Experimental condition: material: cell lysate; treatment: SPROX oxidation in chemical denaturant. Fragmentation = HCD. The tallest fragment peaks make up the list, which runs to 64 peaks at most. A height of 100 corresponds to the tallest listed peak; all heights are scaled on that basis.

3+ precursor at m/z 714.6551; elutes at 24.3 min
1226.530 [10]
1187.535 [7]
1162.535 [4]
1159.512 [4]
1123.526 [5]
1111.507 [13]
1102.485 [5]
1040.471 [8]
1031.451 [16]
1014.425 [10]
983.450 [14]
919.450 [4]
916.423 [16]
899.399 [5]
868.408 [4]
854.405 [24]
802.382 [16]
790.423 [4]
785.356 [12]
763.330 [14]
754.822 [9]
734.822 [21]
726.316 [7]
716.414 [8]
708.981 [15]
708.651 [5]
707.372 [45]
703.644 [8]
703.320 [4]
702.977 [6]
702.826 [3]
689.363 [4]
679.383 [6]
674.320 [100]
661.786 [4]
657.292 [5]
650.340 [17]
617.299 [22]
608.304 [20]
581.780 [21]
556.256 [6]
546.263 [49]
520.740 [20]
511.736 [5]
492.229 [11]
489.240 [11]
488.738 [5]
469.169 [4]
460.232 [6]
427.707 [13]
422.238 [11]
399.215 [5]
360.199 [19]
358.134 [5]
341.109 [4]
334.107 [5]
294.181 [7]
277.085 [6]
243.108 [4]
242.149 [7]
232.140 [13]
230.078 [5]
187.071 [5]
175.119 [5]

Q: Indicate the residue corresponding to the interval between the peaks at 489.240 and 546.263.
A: The match is glycine (G): gap 57.023, residue mass 57.021.

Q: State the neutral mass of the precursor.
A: 2140.943 Da, obtained as 3 × (m/z − 1.00728).

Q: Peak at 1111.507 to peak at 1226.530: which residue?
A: Observed 115.023, residue mass 115.027, matched to aspartate (D).

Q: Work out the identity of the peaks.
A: 674.320 = y7, 546.263 = y5, 707.372 = b7, 854.405 = b8, 617.299 = y6, 608.304 = b6, 360.199 = y3, 1031.451 = y10, 916.423 = y9, 802.382 = y8, 708.981 = parent-NH3^3, 983.450 = b9, 1111.507 = b11, 232.140 = y2, 785.356 = y8-NH3, 489.240 = y4, 422.238 = b4, 1226.530 = b12, 1014.425 = y10-NH3, 1040.471 = b10, 294.181 = b3, 277.085 = int M[+15.9949]E, 708.651 = parent-H2O^3, 899.399 = y9-NH3, 1102.485 = y11, 358.134 = int DNQ, 230.078 = int DN, 187.071 = int GE, 657.292 = y7-NH3, 175.119 = y1, 334.107 = int M[+15.9949]EG, 1159.512 = y12, 919.450 = b9-CH4SO, 1162.535 = b12-CH4SO, 243.108 = int NQ, 689.363 = b7-H2O

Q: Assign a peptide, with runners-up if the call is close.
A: PPVQGEVM[+15.9949]EGADNQGAGEQGR
Probability correct: 99%

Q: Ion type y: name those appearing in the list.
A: y1, y2, y3, y4, y5, y6, y7, y8, y9, y10, y11 and y12.

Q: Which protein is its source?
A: Y-box-binding protein 1 (YBX1, P67809), residues 211 to 231.

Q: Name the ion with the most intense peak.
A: The m/z 674.320 peak is y7, meaning the last 7 residues (GAGEQGR), charge 1+.